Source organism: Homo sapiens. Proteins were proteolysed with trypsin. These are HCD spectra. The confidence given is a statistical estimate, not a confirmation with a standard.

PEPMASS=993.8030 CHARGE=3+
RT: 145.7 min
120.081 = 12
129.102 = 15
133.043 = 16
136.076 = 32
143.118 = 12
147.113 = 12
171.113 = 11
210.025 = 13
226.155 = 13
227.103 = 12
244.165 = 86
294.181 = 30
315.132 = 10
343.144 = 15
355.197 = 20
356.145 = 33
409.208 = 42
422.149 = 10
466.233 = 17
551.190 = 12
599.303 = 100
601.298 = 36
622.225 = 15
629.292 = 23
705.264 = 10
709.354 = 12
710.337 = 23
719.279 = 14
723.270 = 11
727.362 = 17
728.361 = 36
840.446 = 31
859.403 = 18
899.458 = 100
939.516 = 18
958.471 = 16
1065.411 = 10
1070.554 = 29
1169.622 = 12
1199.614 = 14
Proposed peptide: C[Carbamidomethyl]FNEATC[Carbamidomethyl]ISVPPVDGYVMVLQPEEPK
Est. probability: 0.99
Also possible: -
Precursor error: +0.3 ppm | Matched intensity: 79% | Cleavages seen: 13 of 25 | Organism: Homo sapiens | Stretches of unproven order: C1-N3, C7-V10, P11-Y16, P22-E24
Ions assigned:
- 120.081: F immonium
- 129.102: y1-H2O
- 133.043: a1
- 136.076: Y immonium
- 147.113: y1
- 226.155: y2-H2O
- 227.103: int PE
- 244.165: y2
- 294.181: int VPP
- 315.132: int NEA
- 355.197: y3-H2O
- 356.145: int PEE
- 409.208: int PPVD
- 422.149: b3
- 551.190: b4
- 599.303: y5
- 622.225: b5
- 629.292: int PPVDGY
- 705.264: b6-H2O
- 709.354: y6-H2O
- 710.337: y6-NH3
- 723.270: b6
- 727.362: y6
- 840.446: y7
- 899.458: y16²⁺
- 939.516: y8
- 1065.411: b9-H2O
- 1070.554: y9
- 1169.622: y10